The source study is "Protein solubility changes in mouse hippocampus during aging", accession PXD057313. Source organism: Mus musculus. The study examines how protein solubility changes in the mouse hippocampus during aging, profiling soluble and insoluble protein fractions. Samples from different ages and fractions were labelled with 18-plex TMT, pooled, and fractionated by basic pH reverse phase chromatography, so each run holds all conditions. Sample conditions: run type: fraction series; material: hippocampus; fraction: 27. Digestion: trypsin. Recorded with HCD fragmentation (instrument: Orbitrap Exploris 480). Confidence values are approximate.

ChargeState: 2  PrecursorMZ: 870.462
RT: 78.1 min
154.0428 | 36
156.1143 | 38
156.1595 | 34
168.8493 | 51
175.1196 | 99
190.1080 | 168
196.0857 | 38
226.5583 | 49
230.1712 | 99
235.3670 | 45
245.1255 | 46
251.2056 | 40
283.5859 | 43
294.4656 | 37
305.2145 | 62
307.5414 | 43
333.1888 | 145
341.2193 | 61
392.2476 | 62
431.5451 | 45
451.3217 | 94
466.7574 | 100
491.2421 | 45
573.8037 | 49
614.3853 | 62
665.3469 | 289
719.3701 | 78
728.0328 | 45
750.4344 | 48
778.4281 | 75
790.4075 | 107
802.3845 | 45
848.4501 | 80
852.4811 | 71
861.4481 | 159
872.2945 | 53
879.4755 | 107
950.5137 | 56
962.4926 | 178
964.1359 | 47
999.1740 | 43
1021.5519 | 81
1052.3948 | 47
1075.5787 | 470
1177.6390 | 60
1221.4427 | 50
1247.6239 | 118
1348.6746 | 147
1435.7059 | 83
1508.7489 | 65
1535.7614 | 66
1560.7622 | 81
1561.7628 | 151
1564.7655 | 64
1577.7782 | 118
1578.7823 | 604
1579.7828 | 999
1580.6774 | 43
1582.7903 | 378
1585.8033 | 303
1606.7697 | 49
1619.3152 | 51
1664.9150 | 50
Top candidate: [+304.2071]-STGDITAAGVTEASR
Conf.: confident
Theoretical neutral mass: 1738.9022 Da
Explained intensity: 33%
Backbone bonds with an ion: 10 of 14
Source protein: Tight junction protein 2 (Tjp2, Q9Z0U1)
Organism: Mus musculus
Neutral mass: 1738.909 Da
Peak annotations:
mz,ion
175.12,y(1)
333.19,y(3)
719.37,y(7)
790.41,y(8)
861.45,y(9)
962.49,y(10)
1075.58,y(11)
1247.62,y(13)
1348.67,y(14)
392.25,b(1)
665.35,b(4)
778.43,b(5)
879.48,b(6)
950.51,b(7)
1021.55,b(8)
1177.64,b(10)
245.13,y(2)-17
750.43,a(5)
305.21,whole tag